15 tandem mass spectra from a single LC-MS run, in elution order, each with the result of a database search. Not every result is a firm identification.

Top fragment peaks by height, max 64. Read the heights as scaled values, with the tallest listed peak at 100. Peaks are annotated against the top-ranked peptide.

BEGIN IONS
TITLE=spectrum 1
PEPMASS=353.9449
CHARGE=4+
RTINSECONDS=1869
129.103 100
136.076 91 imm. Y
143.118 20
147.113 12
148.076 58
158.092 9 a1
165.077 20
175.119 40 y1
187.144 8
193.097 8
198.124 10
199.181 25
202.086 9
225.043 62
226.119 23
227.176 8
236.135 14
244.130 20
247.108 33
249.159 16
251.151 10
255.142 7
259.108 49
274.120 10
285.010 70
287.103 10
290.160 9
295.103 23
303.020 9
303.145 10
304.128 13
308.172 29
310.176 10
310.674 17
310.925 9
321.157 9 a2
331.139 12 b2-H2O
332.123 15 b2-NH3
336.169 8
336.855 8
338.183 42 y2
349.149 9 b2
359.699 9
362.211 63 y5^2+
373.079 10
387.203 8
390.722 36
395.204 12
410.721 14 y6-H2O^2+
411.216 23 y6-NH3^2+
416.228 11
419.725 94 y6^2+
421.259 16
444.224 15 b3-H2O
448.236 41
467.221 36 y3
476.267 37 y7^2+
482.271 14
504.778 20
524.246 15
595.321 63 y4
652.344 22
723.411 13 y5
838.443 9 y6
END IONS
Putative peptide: [+57.0215]-QYLLDKKEYR
Chance of being right: 65%

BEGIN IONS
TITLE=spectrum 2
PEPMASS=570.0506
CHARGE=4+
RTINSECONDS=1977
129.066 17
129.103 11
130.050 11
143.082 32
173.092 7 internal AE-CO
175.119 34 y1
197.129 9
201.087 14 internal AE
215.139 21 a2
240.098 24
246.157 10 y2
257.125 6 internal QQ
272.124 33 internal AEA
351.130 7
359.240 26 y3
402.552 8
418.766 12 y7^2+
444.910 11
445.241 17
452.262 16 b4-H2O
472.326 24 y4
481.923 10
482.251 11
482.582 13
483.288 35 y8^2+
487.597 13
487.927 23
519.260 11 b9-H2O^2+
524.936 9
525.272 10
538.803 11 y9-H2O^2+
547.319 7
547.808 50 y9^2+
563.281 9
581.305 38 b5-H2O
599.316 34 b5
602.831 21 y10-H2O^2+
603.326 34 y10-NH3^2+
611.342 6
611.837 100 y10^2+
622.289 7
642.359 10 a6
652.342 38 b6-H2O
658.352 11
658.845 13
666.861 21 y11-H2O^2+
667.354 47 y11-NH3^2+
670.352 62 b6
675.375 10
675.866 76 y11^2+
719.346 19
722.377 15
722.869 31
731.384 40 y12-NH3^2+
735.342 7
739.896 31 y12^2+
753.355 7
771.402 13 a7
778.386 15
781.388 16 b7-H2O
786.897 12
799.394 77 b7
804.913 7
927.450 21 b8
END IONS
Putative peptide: EIRAEAEQQQQ[+0.9840]ERAHLLAR
Chance of being right: 80%
Also possible: EIRAEAEQQQ[+0.9840]QERAHLLAR, probability 15%
The site of the modification is ambiguous.
Protein: Phakinin (BFSP2, Q13515)

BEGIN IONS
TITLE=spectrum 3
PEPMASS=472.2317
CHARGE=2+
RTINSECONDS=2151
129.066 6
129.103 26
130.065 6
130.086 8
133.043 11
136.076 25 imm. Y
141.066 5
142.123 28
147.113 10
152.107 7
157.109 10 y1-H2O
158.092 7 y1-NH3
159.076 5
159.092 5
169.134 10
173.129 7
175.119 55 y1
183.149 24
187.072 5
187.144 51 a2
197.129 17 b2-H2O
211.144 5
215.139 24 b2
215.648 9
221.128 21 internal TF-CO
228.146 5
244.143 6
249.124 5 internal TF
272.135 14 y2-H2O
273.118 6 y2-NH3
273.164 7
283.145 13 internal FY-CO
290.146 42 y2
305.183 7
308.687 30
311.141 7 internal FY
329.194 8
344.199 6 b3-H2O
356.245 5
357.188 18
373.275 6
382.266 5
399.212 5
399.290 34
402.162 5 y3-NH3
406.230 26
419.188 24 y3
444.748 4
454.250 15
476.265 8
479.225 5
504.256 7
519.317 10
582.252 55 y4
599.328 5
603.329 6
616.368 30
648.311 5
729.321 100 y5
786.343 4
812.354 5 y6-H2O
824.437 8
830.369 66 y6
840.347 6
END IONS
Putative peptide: ITFYEDR
Chance of being right: 99%
Precursor error: +4.4 ppm | Matched intensity: 55% | Stretches of unproven order: none

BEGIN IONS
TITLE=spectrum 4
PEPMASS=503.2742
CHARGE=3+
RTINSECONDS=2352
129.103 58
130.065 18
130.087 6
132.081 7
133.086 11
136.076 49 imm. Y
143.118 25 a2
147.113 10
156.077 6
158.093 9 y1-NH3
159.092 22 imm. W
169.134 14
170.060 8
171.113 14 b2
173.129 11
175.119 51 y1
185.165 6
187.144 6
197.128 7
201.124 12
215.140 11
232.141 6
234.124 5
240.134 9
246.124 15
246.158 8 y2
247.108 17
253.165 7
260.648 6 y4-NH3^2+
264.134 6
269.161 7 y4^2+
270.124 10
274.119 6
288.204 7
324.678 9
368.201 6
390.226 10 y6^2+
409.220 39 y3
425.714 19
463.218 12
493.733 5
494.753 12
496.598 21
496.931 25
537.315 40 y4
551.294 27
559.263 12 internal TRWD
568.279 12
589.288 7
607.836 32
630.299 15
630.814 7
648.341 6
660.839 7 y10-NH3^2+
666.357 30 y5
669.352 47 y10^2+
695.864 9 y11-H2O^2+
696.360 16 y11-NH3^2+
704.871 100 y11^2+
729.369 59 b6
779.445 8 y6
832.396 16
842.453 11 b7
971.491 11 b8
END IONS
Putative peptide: VATRWDIQ[+0.9840]KYAR
Chance of being right: 99%
Precursor error: +4.3 ppm | Matched intensity: 54% | Stretches of unproven order: T3-D6

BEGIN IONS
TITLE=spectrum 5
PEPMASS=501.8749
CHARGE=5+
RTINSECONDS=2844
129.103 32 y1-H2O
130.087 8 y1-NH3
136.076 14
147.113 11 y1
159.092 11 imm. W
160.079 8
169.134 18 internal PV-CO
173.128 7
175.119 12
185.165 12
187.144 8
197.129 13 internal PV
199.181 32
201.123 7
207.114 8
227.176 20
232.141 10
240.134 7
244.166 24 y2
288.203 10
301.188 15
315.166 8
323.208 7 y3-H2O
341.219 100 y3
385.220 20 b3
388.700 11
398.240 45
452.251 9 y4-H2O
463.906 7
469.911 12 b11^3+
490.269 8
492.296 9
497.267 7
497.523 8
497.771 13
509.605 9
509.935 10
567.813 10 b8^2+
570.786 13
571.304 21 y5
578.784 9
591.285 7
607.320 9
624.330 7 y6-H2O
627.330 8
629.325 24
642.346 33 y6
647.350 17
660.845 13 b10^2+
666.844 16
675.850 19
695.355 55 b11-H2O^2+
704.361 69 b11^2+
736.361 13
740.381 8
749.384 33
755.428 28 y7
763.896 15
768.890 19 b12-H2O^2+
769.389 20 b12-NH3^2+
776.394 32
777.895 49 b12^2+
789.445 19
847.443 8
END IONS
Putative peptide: LRDK[+57.0215]QWHLEGSFPVLATEPPK
Chance of being right: 35%
Also possible: LRDKQWH[+57.0215]LEGSFPVLATEPPK, probability 30%
The site of the modification is ambiguous.

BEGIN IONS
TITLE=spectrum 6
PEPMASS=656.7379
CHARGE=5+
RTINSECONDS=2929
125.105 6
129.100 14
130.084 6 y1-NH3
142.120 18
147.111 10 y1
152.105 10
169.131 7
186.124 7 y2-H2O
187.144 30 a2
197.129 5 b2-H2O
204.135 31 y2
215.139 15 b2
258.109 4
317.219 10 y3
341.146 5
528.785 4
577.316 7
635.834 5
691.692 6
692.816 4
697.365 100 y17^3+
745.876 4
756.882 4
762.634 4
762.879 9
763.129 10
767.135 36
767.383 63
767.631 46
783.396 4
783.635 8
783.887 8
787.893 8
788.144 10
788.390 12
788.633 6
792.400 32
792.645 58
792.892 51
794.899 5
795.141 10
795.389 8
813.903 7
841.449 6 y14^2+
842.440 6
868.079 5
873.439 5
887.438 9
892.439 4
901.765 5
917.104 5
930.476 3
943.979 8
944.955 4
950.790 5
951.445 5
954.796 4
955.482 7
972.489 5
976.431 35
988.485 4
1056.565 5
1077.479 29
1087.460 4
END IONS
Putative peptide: LTSFRPAAC[+57.0215]ANHRDSRLTIFEQENFLGK isolated at M+1
Chance of being right: 45%
Also possible: LTSFRPAAC[+57.0215]AN[+0.9840]HRDSRLTIFEQENFLGK, probability 10%
A deamidated peptide is hard to tell from a heavier isotope of the unmodified one.

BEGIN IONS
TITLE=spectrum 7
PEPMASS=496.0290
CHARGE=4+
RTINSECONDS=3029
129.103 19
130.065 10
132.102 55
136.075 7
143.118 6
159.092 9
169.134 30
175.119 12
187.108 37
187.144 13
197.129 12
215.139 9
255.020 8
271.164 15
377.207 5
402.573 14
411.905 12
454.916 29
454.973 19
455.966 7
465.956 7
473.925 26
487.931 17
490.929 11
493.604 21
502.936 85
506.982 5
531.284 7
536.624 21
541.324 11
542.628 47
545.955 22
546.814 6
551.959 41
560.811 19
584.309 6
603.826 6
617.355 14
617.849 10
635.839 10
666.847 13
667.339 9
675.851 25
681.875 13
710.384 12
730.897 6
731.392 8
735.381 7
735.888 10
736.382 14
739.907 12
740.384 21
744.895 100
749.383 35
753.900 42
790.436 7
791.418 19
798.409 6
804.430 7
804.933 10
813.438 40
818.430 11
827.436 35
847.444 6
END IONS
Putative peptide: no confident match

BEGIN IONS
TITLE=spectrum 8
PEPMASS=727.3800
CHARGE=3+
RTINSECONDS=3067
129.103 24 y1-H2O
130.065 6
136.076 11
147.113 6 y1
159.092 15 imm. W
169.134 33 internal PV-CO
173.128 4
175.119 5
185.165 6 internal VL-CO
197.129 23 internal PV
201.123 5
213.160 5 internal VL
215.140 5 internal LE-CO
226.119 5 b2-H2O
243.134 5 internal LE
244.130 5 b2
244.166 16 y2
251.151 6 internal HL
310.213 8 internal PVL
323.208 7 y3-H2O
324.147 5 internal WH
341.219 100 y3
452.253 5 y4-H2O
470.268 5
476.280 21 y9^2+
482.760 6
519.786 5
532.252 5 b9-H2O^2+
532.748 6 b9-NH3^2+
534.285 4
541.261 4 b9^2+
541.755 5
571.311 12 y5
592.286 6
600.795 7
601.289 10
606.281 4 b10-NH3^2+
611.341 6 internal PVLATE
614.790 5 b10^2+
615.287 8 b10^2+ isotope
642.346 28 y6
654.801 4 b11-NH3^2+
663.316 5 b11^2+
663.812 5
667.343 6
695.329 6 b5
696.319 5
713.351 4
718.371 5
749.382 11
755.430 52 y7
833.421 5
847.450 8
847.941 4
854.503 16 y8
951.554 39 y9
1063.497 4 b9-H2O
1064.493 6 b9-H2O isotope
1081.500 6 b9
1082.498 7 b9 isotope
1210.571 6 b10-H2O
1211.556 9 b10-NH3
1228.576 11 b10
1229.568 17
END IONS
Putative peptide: DKQWHLEGSFPVLATEPPK isolated at M+1
Chance of being right: 85%
Matched intensity: 79% | Protein: Beta-crystallin B1 (CRYBB1, P53674) | Stretches of unproven order: D1-K2, Q3-H5, L6-S9, T15-E16

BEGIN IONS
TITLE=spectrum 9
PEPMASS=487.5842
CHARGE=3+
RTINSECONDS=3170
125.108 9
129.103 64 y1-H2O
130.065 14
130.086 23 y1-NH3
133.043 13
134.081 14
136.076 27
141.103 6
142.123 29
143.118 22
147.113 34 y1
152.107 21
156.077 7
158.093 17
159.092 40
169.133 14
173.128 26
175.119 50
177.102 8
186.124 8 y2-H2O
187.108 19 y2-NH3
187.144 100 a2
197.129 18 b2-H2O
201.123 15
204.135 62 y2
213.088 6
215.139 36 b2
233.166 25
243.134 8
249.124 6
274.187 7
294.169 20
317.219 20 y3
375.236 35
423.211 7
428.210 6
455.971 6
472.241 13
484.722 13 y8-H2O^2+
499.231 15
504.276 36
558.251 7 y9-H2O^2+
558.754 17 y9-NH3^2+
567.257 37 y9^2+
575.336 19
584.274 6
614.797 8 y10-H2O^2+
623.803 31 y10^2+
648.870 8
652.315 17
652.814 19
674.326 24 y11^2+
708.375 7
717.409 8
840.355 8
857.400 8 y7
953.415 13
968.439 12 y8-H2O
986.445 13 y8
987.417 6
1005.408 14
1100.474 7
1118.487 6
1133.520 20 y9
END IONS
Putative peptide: LTIFEQENFLGK and a sodium ion in place of a proton (+21.982 Da), position not fixed by the fragments
Chance of being right: 90%
Protein: Beta-crystallin A4 (CRYBA4, P53673)

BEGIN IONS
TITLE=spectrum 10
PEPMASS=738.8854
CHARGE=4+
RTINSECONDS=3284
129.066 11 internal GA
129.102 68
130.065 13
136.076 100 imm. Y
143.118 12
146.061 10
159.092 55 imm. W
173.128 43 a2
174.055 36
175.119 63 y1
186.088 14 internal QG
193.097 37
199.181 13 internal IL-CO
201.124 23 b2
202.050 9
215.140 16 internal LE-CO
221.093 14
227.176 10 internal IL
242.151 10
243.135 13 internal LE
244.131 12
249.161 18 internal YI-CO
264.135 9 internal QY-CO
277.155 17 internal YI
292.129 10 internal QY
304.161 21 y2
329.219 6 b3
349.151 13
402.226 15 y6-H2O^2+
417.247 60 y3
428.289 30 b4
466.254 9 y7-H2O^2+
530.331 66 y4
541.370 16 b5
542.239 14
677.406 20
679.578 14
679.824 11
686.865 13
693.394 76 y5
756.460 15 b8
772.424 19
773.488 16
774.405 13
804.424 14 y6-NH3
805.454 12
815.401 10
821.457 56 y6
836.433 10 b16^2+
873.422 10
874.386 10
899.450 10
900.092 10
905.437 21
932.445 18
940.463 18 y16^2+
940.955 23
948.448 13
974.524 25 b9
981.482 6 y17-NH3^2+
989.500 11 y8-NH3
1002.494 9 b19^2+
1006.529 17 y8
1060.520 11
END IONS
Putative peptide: SLKVLSGAW[+31.9898]VGFEHAGFQGQQYILER
Chance of being right: 90%
Precursor error: +6.6 ppm | Matched intensity: 64% | Protein: Beta-crystallin A4 (CRYBA4, P53673) | Stretches of unproven order: S1-L2, S6-A8, G11-G16, F17-Q18

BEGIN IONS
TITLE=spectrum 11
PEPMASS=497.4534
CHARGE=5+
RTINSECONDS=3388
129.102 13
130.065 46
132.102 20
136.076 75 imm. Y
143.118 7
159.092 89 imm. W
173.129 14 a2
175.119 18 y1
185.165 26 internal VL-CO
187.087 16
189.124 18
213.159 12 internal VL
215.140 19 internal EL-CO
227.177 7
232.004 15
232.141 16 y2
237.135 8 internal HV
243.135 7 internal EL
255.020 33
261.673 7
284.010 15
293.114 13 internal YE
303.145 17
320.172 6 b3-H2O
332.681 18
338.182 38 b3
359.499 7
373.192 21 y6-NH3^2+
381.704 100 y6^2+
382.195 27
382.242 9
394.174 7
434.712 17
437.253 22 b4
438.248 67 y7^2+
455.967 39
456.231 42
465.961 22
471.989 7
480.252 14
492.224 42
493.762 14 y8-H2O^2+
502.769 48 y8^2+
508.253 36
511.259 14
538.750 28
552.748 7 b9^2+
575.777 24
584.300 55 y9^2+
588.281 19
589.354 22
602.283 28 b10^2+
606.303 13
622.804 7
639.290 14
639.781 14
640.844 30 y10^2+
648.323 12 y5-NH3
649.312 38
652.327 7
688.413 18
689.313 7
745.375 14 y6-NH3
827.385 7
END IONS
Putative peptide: SLHVLEGC[+57.0215]WVLYELPNYRGR and a sodium ion in place of a proton (+21.982 Da), position not fixed by the fragments
Chance of being right: 90%
Protein: Gamma-crystallin C (CRYGC, P07315)

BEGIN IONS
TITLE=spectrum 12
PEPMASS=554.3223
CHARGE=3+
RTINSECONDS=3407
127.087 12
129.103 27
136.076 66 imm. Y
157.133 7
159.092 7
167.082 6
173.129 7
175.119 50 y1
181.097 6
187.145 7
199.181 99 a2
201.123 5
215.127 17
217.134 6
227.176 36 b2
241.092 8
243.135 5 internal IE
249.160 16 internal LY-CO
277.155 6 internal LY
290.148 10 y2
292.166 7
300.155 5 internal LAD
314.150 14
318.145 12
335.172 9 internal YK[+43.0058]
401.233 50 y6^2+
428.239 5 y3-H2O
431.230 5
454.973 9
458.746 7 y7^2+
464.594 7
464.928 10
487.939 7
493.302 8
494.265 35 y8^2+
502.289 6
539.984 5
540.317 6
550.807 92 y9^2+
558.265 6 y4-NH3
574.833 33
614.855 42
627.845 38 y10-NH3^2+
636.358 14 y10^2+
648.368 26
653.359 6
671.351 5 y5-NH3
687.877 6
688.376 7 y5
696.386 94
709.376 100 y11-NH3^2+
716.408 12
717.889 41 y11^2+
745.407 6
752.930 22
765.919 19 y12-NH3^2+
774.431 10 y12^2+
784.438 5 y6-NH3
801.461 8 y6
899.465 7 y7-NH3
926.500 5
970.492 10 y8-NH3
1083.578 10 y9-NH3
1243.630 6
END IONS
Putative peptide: LLYK[+43.0058]LADLIERDR
Chance of being right: 85%
Precursor error: +8.6 ppm | Matched intensity: 62% | Protein: Aldehyde dehydrogenase 1A1 (ALDH1A1, P00352) | Stretches of unproven order: I9-R11

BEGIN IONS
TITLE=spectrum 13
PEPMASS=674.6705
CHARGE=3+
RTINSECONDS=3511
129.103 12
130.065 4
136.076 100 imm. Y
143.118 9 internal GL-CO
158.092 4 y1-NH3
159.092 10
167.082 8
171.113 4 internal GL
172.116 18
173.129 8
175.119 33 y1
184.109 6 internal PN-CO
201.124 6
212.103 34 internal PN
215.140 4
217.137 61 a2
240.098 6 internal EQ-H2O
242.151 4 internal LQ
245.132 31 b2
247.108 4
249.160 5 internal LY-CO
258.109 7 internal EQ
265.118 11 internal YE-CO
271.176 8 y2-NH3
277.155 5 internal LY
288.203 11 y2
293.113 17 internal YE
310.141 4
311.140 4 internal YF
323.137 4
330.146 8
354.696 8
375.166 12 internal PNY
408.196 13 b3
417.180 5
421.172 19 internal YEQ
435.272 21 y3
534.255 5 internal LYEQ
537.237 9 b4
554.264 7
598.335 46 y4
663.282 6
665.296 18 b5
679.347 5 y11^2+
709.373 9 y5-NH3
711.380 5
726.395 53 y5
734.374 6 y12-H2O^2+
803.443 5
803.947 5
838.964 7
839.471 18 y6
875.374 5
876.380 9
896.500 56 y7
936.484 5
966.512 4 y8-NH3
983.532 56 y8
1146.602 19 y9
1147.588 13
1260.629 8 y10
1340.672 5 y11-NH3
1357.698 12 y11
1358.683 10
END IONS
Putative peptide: MLYEQPNYSGLQYFLR
Chance of being right: 99%
Precursor error: +8.9 ppm | Matched intensity: 81% | Protein: Gamma-crystallin D (CRYGD, P07320) | Stretches of unproven order: M1-L2

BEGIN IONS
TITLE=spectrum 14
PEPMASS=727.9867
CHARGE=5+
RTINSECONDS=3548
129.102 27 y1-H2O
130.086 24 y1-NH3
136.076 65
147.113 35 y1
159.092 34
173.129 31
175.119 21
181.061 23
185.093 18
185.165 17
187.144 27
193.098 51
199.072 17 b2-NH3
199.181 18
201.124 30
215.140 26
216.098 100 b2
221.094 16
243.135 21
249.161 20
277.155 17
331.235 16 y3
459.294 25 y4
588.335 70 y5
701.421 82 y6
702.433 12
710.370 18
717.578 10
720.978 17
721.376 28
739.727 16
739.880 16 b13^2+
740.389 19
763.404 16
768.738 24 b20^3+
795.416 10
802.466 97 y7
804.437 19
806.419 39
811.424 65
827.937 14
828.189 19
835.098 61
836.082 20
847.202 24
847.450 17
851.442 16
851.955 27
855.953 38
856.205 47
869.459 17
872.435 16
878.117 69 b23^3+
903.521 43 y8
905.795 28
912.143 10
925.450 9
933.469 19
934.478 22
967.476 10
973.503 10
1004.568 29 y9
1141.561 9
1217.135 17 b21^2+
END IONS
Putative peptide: SQLEEGREVLSHLQ[+0.9840]AQRVELQ[+0.9840]AQTTTLEQAIK
Chance of being right: 25%
Also possible: SQLEEGREVLSHLQAQ[+0.9840]RVELQ[+0.9840]AQTTTLEQAIK, probability 20%; SQLEEGREVLSHLQ[+0.9840]AQ[+0.9840]RVELQAQTTTLEQAIK, probability 15%; SQLEEGREVLSHLQAQRVELQ[+0.9840]AQTTTLEQAIK isolated at M+1, probability 5%

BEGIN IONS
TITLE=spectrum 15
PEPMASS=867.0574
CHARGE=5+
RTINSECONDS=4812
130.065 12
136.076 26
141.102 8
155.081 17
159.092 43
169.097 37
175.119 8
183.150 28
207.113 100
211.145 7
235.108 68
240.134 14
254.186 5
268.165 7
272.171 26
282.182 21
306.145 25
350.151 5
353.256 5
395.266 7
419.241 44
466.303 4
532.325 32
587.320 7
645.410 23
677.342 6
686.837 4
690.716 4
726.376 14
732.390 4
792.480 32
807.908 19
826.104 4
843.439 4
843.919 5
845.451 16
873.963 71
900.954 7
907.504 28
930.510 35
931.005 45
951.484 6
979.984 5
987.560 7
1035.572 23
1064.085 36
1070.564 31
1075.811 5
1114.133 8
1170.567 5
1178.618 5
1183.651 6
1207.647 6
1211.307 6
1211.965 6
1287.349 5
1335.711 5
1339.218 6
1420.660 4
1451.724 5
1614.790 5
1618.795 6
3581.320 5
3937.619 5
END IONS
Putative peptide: none found

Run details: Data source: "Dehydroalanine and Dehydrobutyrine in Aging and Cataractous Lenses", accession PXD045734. Source organism: Homo sapiens. Lens regions homogenized and split into water-soluble, urea-soluble and urea-insoluble fractions; reduced, alkylated, trypsin-digested, STAGE-tip cleaned; nanoLC C18 90-min gradient, Q Exactive Plus, data-dependent HCD MS/MS. Sample details: material: lens fiber cells; extract: urea-insoluble fraction; lens region: outer nucleus. The digestion used trypsin. Which fragmentation method? HCD.